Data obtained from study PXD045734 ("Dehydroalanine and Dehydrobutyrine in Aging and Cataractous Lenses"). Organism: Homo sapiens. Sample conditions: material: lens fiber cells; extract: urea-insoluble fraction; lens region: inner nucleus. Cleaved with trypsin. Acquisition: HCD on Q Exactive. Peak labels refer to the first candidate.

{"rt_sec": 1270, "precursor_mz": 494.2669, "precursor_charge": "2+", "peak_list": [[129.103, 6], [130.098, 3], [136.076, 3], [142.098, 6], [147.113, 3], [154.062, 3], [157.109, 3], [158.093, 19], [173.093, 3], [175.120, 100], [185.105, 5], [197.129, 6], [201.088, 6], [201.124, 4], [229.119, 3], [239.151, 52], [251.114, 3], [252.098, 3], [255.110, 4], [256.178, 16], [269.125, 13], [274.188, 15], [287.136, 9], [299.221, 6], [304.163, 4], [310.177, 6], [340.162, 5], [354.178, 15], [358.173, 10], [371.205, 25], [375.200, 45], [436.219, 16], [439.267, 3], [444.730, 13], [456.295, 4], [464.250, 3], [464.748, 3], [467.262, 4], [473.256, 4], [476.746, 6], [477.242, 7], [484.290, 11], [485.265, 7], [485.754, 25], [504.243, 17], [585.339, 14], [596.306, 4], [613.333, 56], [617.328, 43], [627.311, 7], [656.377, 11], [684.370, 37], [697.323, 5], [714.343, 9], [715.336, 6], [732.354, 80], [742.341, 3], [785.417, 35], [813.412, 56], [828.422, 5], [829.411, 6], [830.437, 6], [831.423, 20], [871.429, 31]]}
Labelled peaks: y1 +R at 175.120; y2 +E at 304.163; y3 +A at 375.200; y4 +E at 504.243; y5 +L at 617.328; y6 +D at 732.354; y7++ +R at 444.730; b2 +VR at 256.178; b3 +D at 371.205; b4 +L at 484.290; b5 +E at 613.333; b6 +A at 684.370; b7 +E at 813.412; y1-H2O at 157.109; y1-NH3 at 158.093; y2-NH3 at 287.136; y3-NH3 at 358.173; y6-H2O at 714.343; y7-NH3 at 871.429; y7-NH3++ at 436.219; b2-NH3 at 239.151; b3-NH3 at 354.178; b4-NH3 at 467.262; b5-NH3 at 596.306; a4 at 456.295; a5 at 585.339; a6 at 656.377; a7 at 785.417; prec-H2O++ at 485.265; prec-NH3++ at 485.754; internal EA-CO at 173.093; internal EA at 201.088; internal DL-CO at 201.124; internal DL at 229.119
Leading candidate: VRDLEAER
Posterior probability: 99%
Next best: -
PTMs: none
Share of listed intensity explained: 82%
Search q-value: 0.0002
Taxon: Homo sapiens
Residues the ladder does not order: none